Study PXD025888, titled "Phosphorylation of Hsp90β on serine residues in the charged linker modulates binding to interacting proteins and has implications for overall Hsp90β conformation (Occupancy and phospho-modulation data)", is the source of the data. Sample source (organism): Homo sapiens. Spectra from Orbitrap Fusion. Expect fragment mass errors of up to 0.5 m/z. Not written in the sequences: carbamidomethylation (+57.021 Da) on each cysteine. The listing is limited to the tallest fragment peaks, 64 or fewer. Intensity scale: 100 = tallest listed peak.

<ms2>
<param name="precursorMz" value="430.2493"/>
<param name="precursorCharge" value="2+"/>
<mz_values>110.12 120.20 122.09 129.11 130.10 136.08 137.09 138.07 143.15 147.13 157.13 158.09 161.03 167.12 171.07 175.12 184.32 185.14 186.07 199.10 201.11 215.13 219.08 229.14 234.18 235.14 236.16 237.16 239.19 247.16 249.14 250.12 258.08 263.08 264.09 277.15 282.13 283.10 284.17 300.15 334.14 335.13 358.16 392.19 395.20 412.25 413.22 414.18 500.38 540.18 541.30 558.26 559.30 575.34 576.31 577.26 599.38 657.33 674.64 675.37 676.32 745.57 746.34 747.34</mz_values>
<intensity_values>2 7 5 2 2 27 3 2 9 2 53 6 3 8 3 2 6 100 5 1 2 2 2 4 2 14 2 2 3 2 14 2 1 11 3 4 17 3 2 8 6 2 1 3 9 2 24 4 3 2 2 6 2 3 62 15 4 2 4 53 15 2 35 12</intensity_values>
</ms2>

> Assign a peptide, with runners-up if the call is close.
LAVYIDR(+10)
ID confidence: very strong, 99%

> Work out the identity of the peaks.
185.14 y1 or b2, 576.31 y4, 157.13 a2, 675.37 y5, 746.34 y6, 136.08 imm. Y, 413.22 y3, 282.13 y2-H2O, 676.32 y5 isotope, 577.26 y4 isotope, 747.34 y6 isotope, 395.20 y3-H2O, 300.15 y2, 558.26 y4-H2O, 414.18 y3 isotope, 284.17 b3

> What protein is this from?
Prelamin-A/C (LMNA, P02545), residues 42 to 48.

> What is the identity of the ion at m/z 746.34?
For m/z 746.34, the assignment is y6: the last 6 residues (AVYIDR), charge 1+.

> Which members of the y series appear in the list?
y2, y3, y4, y5 and y6.